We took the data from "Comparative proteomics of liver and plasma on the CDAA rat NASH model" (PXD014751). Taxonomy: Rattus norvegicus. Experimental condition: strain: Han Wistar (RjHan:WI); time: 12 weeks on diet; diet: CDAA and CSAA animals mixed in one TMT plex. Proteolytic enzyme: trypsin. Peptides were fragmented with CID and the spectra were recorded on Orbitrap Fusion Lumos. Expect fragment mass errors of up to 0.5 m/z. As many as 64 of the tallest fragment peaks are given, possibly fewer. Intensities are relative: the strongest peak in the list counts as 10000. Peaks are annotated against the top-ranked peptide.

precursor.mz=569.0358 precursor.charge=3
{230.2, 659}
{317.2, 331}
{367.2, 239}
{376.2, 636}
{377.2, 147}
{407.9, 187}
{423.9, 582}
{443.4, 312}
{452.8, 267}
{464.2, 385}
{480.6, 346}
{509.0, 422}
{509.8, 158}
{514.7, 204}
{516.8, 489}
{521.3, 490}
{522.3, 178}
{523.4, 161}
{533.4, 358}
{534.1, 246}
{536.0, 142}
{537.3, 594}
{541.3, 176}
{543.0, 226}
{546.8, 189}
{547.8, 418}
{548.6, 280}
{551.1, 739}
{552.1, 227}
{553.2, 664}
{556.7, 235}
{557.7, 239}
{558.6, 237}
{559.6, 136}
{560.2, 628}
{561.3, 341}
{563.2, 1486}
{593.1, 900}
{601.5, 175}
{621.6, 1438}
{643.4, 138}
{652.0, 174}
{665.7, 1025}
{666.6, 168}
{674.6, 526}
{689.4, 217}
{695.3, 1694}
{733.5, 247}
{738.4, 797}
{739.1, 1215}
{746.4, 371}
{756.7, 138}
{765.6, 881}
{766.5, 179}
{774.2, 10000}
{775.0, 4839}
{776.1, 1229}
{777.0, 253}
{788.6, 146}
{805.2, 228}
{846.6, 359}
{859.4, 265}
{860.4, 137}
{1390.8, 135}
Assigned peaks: 317.2 -> b1, 376.2 -> y1, 377.2 -> y1 isotope, 423.9 -> y3++, 464.2 -> b2, 509.0 -> y5++, 521.3 -> b3, 522.3 -> b3 isotope, 563.2 -> precursor-H2O+++, 593.1 -> y7++, 621.6 -> y8++, 665.7 -> b9++, 689.4 -> b5, 695.3 -> y9++, 733.5 -> y2, 746.4 -> b6, 846.6 -> y3, 859.4 -> b7, 860.4 -> b7 isotope
Best match: (tmt)-SFGPAGILK(tmt)K(tmt)
Certainty: 0.99
Chemical formula: C72[13C]12H140N15[15N]3O18 | Bonds covered: 8 of 9 | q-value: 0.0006 | Precursor neutral mass: 1704.086 Da | Order not shown by the fragments: P4-A5